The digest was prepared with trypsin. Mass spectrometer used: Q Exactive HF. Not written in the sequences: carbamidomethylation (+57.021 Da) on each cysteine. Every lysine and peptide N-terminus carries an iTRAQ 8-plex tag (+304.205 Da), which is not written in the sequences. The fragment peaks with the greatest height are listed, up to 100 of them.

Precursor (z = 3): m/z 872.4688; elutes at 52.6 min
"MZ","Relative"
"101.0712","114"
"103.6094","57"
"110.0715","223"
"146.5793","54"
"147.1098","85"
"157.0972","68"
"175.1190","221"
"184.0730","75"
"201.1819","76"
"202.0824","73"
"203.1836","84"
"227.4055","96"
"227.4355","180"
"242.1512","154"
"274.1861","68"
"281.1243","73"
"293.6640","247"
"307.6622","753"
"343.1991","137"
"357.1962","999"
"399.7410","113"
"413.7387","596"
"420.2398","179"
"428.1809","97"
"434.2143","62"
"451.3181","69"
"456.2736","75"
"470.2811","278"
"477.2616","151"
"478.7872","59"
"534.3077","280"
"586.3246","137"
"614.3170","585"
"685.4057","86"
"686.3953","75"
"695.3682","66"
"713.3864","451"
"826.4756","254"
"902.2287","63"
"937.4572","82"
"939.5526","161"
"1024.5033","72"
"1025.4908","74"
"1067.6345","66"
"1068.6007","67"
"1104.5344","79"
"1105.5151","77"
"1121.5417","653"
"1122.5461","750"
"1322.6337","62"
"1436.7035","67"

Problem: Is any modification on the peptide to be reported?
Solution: No, nothing to report.

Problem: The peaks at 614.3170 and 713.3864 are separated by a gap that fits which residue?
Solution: The peaks are 99.0694 apart, matching valine (V) with residue mass 99.0684.

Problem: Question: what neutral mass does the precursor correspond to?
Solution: By the relation M = (m/z − 1.00728) × 3, M is 2614.385 Da.

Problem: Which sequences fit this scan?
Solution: DGHVILQLNSIPSNEFLCVR
Estimated probability: 0.99

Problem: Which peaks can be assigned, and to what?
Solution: Imm-Q = 101.07, Imm-H = 110.07, y1 = 175.12, internal NS-18 = 184.07, internal NS = 202.08, internal LQ = 242.15, y2 = 274.19, b3^2 = 307.66, b4^2 = 357.20, b5^2 = 413.74, b1 = 420.24, y3 = 434.21, b6^2 = 470.28, b2 = 477.26, b7^2 = 534.31, a3 = 586.32, b3 = 614.32, b4-18 = 695.37, b4 = 713.39, b5 = 826.48, y7 = 937.46, b6 = 939.55, y8 = 1024.50, y9 = 1121.54, y9 M+1 = 1122.55